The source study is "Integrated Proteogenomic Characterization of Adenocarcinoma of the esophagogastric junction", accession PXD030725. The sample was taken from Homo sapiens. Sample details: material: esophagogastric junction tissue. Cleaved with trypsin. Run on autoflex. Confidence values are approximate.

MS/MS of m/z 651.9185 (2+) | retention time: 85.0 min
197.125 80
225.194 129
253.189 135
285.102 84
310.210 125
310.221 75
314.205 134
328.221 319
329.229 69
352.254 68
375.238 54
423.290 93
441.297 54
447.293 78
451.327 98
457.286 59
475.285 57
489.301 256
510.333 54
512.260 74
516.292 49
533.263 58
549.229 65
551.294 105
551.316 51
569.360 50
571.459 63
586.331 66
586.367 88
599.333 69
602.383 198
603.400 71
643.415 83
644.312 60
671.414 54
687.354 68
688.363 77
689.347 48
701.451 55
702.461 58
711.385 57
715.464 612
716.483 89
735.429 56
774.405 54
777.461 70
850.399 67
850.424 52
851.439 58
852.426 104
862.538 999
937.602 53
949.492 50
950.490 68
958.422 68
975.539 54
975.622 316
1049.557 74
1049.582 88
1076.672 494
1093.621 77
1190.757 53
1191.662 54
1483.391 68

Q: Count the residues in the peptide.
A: Peptide length = 11 residues.

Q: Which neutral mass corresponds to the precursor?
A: Mass (neutral) 1301.822 Da, computed as (m/z − 1.00728) × 2.

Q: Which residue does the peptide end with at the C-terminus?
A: That is lysine (K).

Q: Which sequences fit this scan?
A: LLTLFLITQLK - near certain

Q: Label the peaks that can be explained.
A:
862.538 → y7
715.464 → y6
1076.672 → y9
328.221 → b3
975.622 → y8
489.301 → y4
602.383 → y5
310.210 → b3-H2O
423.290 → b4-H2O
586.367 → y10-H2O++
643.415 → prec-NH3++
701.451 → b6

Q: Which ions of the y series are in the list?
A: y4, y5, y6, y7, y8 and y9.

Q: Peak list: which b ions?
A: b3 and b6.

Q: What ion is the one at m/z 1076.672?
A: The peak at m/z 1076.672 belongs to y9, i.e. the last 9 residues (TLFLITQLK), charge 1+.

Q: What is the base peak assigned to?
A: The identity of the m/z 862.538 peak is y7: the last 7 residues (FLITQLK), charge 1+.